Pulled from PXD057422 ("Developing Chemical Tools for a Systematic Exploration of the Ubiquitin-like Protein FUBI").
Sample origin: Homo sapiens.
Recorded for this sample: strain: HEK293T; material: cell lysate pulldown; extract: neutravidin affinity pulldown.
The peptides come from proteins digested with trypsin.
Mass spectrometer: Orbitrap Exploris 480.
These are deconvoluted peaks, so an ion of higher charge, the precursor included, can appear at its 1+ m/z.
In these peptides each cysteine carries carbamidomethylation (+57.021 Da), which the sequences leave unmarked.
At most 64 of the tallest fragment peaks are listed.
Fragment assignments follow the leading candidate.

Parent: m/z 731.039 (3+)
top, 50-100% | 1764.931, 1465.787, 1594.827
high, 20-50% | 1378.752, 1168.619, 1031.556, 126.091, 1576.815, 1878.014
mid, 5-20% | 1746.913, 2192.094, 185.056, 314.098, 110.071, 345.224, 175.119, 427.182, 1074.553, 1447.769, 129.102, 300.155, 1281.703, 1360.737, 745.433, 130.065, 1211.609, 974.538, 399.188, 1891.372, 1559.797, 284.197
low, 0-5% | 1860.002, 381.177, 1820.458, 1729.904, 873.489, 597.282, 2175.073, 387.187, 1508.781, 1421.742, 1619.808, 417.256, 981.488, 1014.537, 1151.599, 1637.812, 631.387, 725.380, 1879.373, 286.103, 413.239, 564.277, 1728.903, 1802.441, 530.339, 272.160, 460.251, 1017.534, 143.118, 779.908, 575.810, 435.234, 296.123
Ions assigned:
  175.119 y1 +R
  345.224 y3 +GL
  460.251 y4 +N[Deamidated]
Best match: YENELALRQSVEADIN[Deamidated]GLR
Certainty: toss-up
Other possibilities: none
Observed mass: 2190.095 Da